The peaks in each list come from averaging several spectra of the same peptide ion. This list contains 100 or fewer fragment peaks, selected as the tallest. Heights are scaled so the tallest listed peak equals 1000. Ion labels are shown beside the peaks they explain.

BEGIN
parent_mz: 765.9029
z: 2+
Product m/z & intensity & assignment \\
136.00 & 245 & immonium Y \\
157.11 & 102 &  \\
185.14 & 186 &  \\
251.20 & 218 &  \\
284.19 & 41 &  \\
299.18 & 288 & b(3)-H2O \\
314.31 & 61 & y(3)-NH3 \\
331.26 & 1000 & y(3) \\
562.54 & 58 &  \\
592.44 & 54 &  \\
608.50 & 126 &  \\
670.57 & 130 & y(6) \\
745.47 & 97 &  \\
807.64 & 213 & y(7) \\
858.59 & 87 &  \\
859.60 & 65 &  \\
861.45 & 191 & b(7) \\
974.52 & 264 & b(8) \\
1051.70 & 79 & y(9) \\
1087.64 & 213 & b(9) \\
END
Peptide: NDSYMLHLILPSK, probability 99%
PTMs: none | Chemical formula: C69H111N17O20S | Residues whose order the peaks leave open: N1-Y4, M5-L6, P11-K13

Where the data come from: Species: Zea mays. The data were collected using HCD fragmentation. Fragment masses are of low resolution, good to about 0.5 m/z.